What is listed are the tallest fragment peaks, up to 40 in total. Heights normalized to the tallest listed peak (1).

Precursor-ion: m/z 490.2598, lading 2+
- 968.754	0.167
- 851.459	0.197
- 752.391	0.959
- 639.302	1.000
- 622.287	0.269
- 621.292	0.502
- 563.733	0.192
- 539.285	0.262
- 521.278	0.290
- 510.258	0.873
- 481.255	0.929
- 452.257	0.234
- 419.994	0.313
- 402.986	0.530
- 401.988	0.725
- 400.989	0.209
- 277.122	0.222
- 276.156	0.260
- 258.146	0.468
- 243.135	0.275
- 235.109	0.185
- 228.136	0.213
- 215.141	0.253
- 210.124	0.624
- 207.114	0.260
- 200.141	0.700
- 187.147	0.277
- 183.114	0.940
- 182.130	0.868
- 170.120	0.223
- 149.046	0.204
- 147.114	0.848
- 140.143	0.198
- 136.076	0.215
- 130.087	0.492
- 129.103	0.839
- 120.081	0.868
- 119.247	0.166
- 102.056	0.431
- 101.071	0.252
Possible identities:
1) QVIESFEK (confidence 99%)
Molecular formula: C44H70N10O15
Calculated monoisotopic mass: 978.5022 Da
Cleavages seen: 6 of 7
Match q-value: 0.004
Source protein: ATP synthase subunit d, mitochondrial (ATP7, P30902)
Position in protein: 91-98
Species: Saccharomyces cerevisiae
Termini: one end was not made by the enzyme
Order not fixed by the main ion series: S5-F6
Annotation: 147.114 y1 | 276.156 y2 | 510.258 y4 | 639.302 y5 | 752.391 y6 | 851.459 y7 | 228.136 b2 | 129.103 y1-H2O | 130.087 y1-NH3 | 258.146 y2-H2O | 621.292 y5-H2O | 622.287 y5-NH3 | 210.124 b2-H2O | 452.257 b4-H2O | 539.285 b5-H2O | 101.071 a1 | 200.141 a2 | 481.255 prec-H2O++ | 207.114 int(SF-CO) | 215.141 int(IE-CO) | 235.109 int(SF) | 243.135 int(IE) | 277.122 int(FE) | 102.056 Imm-E | 120.081 Imm-F

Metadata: The sample was prepared from Saccharomyces cerevisiae. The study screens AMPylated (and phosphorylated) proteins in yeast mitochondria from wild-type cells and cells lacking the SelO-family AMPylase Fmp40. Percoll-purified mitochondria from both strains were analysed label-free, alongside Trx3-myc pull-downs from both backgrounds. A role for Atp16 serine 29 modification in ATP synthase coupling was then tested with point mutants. Digestion enzyme: trypsin. Fragmentation = HCD.